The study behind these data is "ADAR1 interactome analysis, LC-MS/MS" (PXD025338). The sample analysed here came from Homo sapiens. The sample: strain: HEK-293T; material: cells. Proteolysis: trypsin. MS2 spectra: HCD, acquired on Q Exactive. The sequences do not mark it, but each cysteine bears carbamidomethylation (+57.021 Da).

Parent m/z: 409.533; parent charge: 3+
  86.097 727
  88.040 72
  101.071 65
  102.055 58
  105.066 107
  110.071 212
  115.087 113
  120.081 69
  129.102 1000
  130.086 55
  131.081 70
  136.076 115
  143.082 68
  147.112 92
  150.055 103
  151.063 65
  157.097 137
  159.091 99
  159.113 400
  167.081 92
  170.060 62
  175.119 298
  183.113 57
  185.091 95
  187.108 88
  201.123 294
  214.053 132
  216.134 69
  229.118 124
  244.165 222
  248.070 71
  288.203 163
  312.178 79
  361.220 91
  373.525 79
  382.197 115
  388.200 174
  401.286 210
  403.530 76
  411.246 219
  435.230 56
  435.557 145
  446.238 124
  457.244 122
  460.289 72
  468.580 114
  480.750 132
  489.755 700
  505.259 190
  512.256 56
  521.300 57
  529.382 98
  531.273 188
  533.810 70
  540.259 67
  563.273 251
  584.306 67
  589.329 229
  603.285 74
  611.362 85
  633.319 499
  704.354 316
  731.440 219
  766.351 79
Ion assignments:
y1 175.119
y2 288.203
y3 401.286
y4 529.382
y6 731.440
y7^2 446.238
y8^2 489.755
y9^2 563.273
y8-H2O^2 480.750
y9-CH4SO^2 531.273
b2-CH4SO 185.091
precursor-CH4SO^3 388.200
precursor-H2O^3 403.530
immonium L/I 86.097
immonium D 88.040
Sequence: TM(ox)SCSDKILR
P(correct): 99%
Mods: oxidation on M2 | Matched intensity: 34% | Cleavages seen: 8 of 9 | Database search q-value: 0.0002 | Protein match: Double-stranded RNA-specific adenosine deaminase (ADAR, P55265) | Neutral mass: 1225.577 Da | Residues whose order the peaks leave open: S5-D6